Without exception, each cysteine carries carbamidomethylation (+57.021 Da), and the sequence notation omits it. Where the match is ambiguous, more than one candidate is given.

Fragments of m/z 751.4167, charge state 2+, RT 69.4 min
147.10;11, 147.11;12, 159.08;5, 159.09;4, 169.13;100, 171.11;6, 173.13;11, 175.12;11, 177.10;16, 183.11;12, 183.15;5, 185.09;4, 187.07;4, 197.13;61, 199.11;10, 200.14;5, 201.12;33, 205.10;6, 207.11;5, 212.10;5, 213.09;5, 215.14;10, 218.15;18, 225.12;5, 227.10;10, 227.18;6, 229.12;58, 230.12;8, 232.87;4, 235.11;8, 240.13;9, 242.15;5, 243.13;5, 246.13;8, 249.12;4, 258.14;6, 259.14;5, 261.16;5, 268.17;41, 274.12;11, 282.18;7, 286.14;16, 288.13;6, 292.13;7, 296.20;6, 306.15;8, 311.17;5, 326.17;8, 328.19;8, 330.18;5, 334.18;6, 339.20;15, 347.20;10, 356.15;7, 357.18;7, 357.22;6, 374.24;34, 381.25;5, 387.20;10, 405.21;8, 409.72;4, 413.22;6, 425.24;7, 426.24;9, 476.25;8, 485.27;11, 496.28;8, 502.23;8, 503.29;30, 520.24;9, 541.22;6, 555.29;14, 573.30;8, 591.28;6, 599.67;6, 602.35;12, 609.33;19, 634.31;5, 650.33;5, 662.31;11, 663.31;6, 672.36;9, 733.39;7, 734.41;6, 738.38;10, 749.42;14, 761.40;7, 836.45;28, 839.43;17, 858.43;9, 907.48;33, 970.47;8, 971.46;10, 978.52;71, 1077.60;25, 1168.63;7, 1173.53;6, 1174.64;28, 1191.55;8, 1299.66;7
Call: LDVPVAASFVEGVAK
Posterior probability: 99%
Runners-up: none
Modifications: none
Elemental formula: C69H112N16O21
Precursor mass error: +0.0 ppm
Cleavages seen: 12 of 14
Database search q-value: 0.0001
From protein: Bifunctional purine biosynthetic protein ADE1 (MMYC01_206580, A0A175W0D7)
Protein's organism: Madurella mycetomatis
Precursor neutral mass: 1500.819 Da
Peak identities:
mz,ion
147.11,y1
200.14,y2-H2O
201.12,a2
212.10,int. AAS-H2O
218.15,y2
229.12,b2
230.12,int. AAS
242.15,int. VAA
268.17,int. PVA
286.14,int. VEG
288.13,int. ASF-H2O
296.20,int. VPV
306.15,int. ASF
328.19,b3
334.18,int. SFV
339.20,int. PVAA
357.18,int. EGVA
357.22,y4-NH3
374.24,y4
409.72,y8-H2O 2+
425.24,b4
426.24,int. PVAAS
485.27,y5-H2O
503.29,y5
573.30,int. PVAASF
602.35,y6
749.42,y7
836.45,y8
907.48,y9
978.52,y10
1077.60,y11
1174.64,y12
Likely interfering peptide: GFSIDPEENAGYMTEYVATR [z=3] - y1 175.12, b2 205.10, b3 292.13, y3 347.20, b4 405.21, b5 520.24, y5 609.33, y6 738.38, y7 839.43, y8 970.47

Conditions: This one is from Madurella mycetomatis. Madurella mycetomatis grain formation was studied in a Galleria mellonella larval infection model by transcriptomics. Sample conditions: strain: MM55; material: mycelia; treatment: iron limitation; time: 7 days; medium: iron-deplete yeast nitrogen base with glucose and glutamine, pH 6.5; extract: SDS lysate, FASP tryptic digest. Protein cleavage by trypsin. Peptides were fragmented with HCD and the spectra were recorded on Q Exactive.